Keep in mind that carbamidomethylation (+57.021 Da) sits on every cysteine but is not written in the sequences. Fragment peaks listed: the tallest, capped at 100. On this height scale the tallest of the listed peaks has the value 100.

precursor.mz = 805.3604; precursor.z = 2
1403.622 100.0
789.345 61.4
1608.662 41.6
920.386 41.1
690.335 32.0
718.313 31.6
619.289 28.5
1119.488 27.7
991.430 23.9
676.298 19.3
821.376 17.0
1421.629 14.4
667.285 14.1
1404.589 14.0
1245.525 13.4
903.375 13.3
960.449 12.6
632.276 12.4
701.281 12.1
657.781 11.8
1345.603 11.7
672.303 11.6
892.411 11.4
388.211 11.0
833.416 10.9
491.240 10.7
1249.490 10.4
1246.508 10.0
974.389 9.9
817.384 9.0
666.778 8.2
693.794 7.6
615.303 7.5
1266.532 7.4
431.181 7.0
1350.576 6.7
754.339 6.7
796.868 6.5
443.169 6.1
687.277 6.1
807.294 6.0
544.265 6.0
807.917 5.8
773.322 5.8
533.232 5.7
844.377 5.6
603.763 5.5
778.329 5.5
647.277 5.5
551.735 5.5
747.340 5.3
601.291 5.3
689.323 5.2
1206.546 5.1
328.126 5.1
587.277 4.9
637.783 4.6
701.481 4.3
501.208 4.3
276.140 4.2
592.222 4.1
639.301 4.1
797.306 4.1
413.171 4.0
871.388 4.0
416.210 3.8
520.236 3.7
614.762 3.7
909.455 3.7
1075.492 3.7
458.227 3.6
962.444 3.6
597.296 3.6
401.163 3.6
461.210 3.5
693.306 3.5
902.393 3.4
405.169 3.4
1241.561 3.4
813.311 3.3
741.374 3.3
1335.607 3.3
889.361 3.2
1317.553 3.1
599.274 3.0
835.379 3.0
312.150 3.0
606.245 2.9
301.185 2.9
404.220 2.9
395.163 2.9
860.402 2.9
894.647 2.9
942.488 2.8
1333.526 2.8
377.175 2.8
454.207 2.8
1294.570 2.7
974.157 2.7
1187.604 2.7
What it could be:
* FQEQNAAMAQSGSAIG [confident]
Modifications: none | Molecular formula: C66H104N20O25S | Calculated monoisotopic mass: 1608.7202 Da | Precursor error: -8.7 ppm | Bonds covered: 11 of 15 | Protein: Mitochondrial import inner membrane translocase subunit (PDIGIT_LOCUS14052, A0A9W4XWH5) | Protein positions: 64-79 | Precursor neutral mass: 1608.706 Da | Residues the ladder does not order: F1-E3, G12-S13, I15-G16
Peak assignments:
| m/z | ion |
|---|---|
| 404.220 | y5 |
| 491.240 | y6 |
| 619.289 | y7 |
| 690.335 | y8 |
| 821.376 | y9 |
| 892.411 | y10 |
| 405.169 | b3 |
| 533.232 | b4 |
| 647.277 | b5 |
| 718.313 | b6 |
| 789.345 | b7 |
| 920.386 | b8 |
| 991.430 | b9 |
| 1119.488 | b10 |
| 1350.576 | b13 |
| 1421.629 | b14 |
| 601.291 | y7-18 |
| 1317.553 | y14-17 |
| 701.281 | b6-17 |
| 902.393 | b8-18 |
| 903.375 | b8-17 |
| 974.389 | b9-17 |
| 1245.525 | b12-18 |
| 1246.508 | b12-17 |
| 1333.526 | b13-17 |
| 1403.622 | b14-18 |
| 1404.589 | b14-17 |
| 377.175 | a3 |
| 796.868 | precursor-17^2 |

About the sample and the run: Species: Periconia digitata. The sample: strain: Y3 (CNCM I-4278); material: mycelium. Peptides were produced with trypsin as the protease. Spectrometer: timsTOF Pro.